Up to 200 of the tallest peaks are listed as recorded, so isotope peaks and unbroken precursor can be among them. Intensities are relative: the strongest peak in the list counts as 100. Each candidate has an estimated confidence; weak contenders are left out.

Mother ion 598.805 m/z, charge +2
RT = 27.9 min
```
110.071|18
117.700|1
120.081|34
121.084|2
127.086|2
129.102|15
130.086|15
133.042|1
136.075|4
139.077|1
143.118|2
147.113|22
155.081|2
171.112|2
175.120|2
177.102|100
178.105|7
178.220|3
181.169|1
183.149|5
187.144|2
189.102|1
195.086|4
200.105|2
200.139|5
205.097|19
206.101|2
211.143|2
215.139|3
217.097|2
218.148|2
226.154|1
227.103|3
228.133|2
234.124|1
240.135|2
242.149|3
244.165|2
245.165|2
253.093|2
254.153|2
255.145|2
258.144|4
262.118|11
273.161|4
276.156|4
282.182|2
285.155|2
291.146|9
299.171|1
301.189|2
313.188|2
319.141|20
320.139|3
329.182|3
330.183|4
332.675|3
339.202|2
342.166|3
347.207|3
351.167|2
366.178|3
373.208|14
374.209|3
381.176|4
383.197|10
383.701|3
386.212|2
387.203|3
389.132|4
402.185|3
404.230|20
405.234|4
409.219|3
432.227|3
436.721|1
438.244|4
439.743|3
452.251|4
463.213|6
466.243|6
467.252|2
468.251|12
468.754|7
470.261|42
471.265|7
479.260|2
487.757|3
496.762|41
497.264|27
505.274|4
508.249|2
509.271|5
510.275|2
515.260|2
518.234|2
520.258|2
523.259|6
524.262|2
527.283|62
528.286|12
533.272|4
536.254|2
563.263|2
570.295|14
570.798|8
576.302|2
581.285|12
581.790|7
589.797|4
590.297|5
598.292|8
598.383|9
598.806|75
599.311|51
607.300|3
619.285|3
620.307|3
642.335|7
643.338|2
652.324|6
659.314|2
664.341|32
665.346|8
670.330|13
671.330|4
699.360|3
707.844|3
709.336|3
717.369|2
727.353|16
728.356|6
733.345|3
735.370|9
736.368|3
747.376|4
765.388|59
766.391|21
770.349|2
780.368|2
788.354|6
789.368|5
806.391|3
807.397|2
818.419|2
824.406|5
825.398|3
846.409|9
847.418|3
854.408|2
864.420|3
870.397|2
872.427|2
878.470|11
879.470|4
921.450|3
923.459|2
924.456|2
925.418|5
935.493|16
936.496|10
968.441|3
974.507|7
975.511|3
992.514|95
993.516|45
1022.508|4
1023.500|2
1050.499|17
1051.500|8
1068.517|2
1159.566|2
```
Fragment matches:
147.113,y1+
276.156,y2+
373.208,y3+
470.261,y4+
527.283,y5+
664.341,y6+
332.675,y6++
765.388,y7+
383.197,y7++
878.470,y8+
439.743,y8++
935.493,y9+
468.251,y9++
992.514,y10+
496.762,y10++
570.295,y11++
205.097,b2+
262.118,b3+
319.141,b4+
432.227,b5+
533.272,b6+
670.330,b7+
727.353,b8+
824.406,b9+
921.450,b10+
1050.499,b11+
129.102,y1-H2O+
130.086,y1-NH3+
258.144,y2-H2O+
452.251,y4-H2O+
509.271,y5-H2O+
747.376,y7-H2O+
974.507,y10-H2O+
487.757,y10-H2O++
515.260,b6-H2O+
652.324,b7-H2O+
709.336,b8-H2O+
806.391,b9-H2O+
177.102,a2+
234.124,a3+
291.146,a4+
404.230,a5+
505.274,a6+
642.335,a7+
699.360,a8+
1022.508,a11+
589.797,p-H2O++
590.297,p-NH3++
598.806,p++
127.086,int. GP-CO
143.118,int. GI-CO
155.081,int. GP
171.112,int. GI
187.144,int. IT-CO
195.086,int. HG
215.139,int. IT
227.103,int. PE
228.133,int. GGI
329.182,int. GGIT
381.176,int. GPPE
409.219,int. GITH
110.071,immonium H
120.081,immonium F
121.084,immonium F iso1
178.105,a2+ iso1
206.101,b2+ iso1
374.209,y3+ iso1
383.701,y7++ iso1
405.234,a5+ iso1
468.754,y9++ iso1
471.265,y4+ iso1
497.264,y10++ iso1
510.275,y5-H2O+ iso1
528.286,y5+ iso1
570.798,y11++ iso1
599.311,p++ iso1
643.338,a7+ iso1
665.346,y6+ iso1
671.330,b7+ iso1
728.356,b8+ iso1
766.391,y7+ iso1
807.397,b9-H2O+ iso1
879.470,y8+ iso1
936.496,y9+ iso1
975.511,y10-H2O+ iso1
993.516,y10+ iso1
1051.500,b11+ iso1
Candidate sequences:
1. GFGGITHGPPEK, probability 99%
Chemical formula: C54H81N15O16
Protein's organism: Homo sapiens
Observed mass: 1195.595 Da
Residues whose order the peaks leave open: none

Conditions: The origin of the sample is Homo sapiens. Sample details: material: retinal pigment epithelium, organelle-enriched fraction; clinical group: no AMD (Minnesota Grading System stage 1). Digestion: trypsin. The instrument used was Orbitrap Fusion Lumos.